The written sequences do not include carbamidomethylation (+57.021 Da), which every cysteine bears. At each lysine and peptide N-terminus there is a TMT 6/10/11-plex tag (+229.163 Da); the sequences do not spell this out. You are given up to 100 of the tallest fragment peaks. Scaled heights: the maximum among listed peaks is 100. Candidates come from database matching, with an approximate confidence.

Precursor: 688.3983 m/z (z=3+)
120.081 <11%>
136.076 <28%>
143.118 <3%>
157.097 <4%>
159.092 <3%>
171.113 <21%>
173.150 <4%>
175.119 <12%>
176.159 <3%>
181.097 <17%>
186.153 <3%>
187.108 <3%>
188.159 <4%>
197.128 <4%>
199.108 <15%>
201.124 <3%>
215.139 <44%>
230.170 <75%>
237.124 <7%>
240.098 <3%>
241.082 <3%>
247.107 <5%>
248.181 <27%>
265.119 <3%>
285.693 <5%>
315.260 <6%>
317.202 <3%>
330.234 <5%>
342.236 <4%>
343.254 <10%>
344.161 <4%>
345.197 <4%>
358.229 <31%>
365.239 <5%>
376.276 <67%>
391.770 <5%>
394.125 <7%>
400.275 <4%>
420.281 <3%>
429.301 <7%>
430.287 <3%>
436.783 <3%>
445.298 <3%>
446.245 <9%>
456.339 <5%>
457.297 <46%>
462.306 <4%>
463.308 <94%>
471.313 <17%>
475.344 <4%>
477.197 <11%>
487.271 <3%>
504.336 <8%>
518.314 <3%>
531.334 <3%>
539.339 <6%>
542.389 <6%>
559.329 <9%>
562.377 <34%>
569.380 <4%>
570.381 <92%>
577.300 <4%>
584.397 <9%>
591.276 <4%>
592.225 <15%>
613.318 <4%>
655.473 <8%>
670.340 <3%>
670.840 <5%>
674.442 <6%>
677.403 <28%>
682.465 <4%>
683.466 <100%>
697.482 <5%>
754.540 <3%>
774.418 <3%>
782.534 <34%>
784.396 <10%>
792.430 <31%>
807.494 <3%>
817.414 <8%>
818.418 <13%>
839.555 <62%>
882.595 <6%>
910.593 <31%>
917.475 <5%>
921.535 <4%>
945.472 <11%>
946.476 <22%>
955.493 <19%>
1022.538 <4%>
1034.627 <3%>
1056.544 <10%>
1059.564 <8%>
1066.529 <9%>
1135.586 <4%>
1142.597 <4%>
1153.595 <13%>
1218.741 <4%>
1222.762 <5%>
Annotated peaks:
m/z 376.28: y1 +K
m/z 463.31: y2 +S
m/z 562.38: y3 +V
m/z 677.40: y4 +D
m/z 792.43: y5 +D
m/z 955.49: y6 +Y
m/z 1056.54: y7 +T
m/z 1153.60: y8 +P
m/z 577.30: y8 2+
m/z 358.23: b1 +Q
m/z 457.30: b2 +V
m/z 570.38: b3 +L
m/z 683.47: b4 +L
m/z 782.53: b5 +V
m/z 839.56: b6 +G
m/z 910.59: b7 +A
m/z 445.30: y2-H2O
m/z 774.42: y5-H2O
m/z 1135.59: y8-H2O
m/z 330.23: a1
m/z 429.30: a2
m/z 542.39: a3
m/z 655.47: a4
m/z 754.54: a5
m/z 882.60: a7
m/z 157.10: int(VG)
m/z 171.11: int(PT-CO)
m/z 181.10: int(PT-H2O)
m/z 187.11: int(VS)
m/z 199.11: int(PT)
m/z 237.12: int(TY-CO)
m/z 247.11: int(TY-H2O)
m/z 265.12: int(TY)
m/z 394.13: int(YDD)
m/z 477.20: int(PTYD)
m/z 592.23: int(PTYDD)
m/z 136.08: Imm-Y
m/z 230.17: tag ion
Candidate peptides:
1. QVLLVGAPTYDDVSK: very strong
Elemental formula: C88[13C]8H157N19[15N]2O28; Cleavages seen: 14 of 14; Protein's organism: Homo sapiens

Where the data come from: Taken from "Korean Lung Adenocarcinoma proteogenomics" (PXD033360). The sample under study is from Homo sapiens. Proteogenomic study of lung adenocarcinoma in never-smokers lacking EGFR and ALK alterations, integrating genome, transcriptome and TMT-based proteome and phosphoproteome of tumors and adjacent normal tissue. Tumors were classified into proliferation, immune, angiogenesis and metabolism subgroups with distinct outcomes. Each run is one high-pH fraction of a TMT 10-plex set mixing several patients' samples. Conditions of this sample: material: lung tissue; clinical group: never-smoker lung adenocarcinoma without EGFR or ALK alteration; extract: tryptic peptides, high-pH reversed-phase fraction, global proteome; fraction: 7. enzyme=trypsin. Acquisition details: instrument Q Exactive, fragmentation HCD.